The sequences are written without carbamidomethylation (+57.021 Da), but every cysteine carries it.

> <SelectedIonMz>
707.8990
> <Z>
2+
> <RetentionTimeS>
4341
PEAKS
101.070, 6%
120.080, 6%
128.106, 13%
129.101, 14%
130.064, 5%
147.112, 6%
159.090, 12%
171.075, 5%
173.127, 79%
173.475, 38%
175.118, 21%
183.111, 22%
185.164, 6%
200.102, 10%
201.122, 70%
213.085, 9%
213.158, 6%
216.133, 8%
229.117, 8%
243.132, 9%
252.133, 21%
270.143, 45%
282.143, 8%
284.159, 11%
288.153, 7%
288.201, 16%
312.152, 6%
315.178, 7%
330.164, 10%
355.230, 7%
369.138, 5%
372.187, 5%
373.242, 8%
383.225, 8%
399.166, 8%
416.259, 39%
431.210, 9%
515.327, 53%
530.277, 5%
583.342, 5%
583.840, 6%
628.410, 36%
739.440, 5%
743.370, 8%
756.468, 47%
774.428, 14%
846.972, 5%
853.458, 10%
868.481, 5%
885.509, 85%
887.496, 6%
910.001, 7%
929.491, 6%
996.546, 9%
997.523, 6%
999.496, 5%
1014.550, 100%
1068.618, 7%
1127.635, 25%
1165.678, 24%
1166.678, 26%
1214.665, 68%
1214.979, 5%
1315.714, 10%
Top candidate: VTSLEEQIVQLR (high)
Mods: none | Chemical formula: C61H107N17O21 | Monoisotopic mass: 1413.7827 Da | Precursor error: +0.5 ppm | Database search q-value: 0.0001 | Observed mass: 1413.783 Da
Peaks accounted for: 175.12 is y1 | 288.20 is y2 | 416.26 is y3 | 515.33 is y4 | 628.41 is y5 | 756.47 is y6 | 885.51 is y7 | 1014.55 is y8 | 1127.64 is y9 | 1214.67 is y10 | 1315.71 is y11 | 201.12 is b2 | 288.15 is b3 | 530.28 is b5 | 739.44 is y6-NH3 | 868.48 is y7-NH3 | 996.55 is y8-H2O | 997.52 is y8-NH3 | 183.11 is b2-H2O | 270.14 is b3-H2O | 383.23 is b4-H2O | 173.13 is a2 | 185.16 is internal IV-CO | 213.16 is internal IV | 243.13 is internal LE | 312.15 is internal SLE-H2O | 330.16 is internal SLE | 431.21 is internal TSLE | 101.07 is immonium Q

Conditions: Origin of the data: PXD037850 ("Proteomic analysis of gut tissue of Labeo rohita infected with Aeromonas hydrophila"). Organism of origin: Labeo rohita. Conditions of this sample: material: intestine tissue; treatment: vehicle (PBS injection); time: 48 hours post infection. The protease here was trypsin. Fragmentation by HCD; spectra measured on Orbitrap Fusion.